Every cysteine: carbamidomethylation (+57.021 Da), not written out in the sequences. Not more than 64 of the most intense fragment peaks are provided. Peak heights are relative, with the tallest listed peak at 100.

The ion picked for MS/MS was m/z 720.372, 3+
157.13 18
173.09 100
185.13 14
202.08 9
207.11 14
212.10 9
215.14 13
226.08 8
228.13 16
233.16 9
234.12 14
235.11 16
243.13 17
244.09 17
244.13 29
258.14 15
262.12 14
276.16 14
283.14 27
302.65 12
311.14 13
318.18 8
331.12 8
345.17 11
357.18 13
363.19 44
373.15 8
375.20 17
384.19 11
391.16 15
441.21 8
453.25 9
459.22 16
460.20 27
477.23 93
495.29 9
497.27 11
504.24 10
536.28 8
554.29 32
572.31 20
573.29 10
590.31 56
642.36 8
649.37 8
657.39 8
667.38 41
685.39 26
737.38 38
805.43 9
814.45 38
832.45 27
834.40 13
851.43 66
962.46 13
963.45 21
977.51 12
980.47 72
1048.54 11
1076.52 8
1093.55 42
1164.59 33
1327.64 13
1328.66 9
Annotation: y2 +EK at 276.16, y3 +S at 363.19, y4 +N at 477.23, y5 +I at 590.31, y6 +F at 737.38, y7 +N at 851.43, y8 +E at 980.47, y9 +L at 1093.55, y10 +A at 1164.59, y11 +Y at 1327.64, b2 +TA at 173.09, b3 +A at 244.13, b4 +T at 345.17, b7 +GLG at 572.31, b8 +L at 685.39, b9 +F at 832.45, y2-H2O at 258.14, y4-H2O at 459.22, y4-NH3 at 460.20, y5-NH3 at 573.29, y7-NH3 at 834.40, y8-H2O at 962.46, y8-NH3 at 963.45, y9-NH3 at 1076.52, b5-H2O at 384.19, b6-H2O at 497.27, b7-H2O at 554.29, b8-H2O at 667.38, b9-H2O at 814.45, b10-H2O at 977.51, b11-H2O at 1048.54, a8 at 657.39, AL-CO internal at 157.13, AL internal at 185.13, NS internal at 202.08, YA-CO internal at 207.11, LE-CO internal at 215.14, EN-H2O internal at 226.08, IN internal at 228.13, NF-CO internal at 234.12, YA internal at 235.11, LE internal at 243.13, EN internal at 244.09, NF internal at 262.12, FY-CO internal at 283.14, FY internal at 311.14, GLF internal at 318.18, NSE internal at 331.12, LEN internal at 357.18, ENF-H2O internal at 373.15, NFI internal at 375.20, ENF internal at 391.16, LENF internal at 504.24
ID: TAATGLGLFYALENFINSEK
Chance of being right: 98%
Next best: none found
PTMs: none
Chemical formula: C99H151N23O31
Explained intensity: 93%
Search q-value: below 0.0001
Protein's organism: Echinococcus multilocularis
Order not fixed by the main ion series: T1-A2, G5-G7, E19-K20

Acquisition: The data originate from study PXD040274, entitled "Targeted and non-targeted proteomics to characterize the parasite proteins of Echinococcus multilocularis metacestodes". Derived from Echinococcus multilocularis. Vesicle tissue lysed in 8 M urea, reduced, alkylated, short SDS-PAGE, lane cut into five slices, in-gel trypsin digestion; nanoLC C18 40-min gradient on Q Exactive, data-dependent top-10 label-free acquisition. Sample conditions: material: metacestode vesicle tissue; method: nanoLC C18, Q Exactive, data-dependent label-free. Proteins were subjected to digestion with trypsin. Fragmentation | HCD.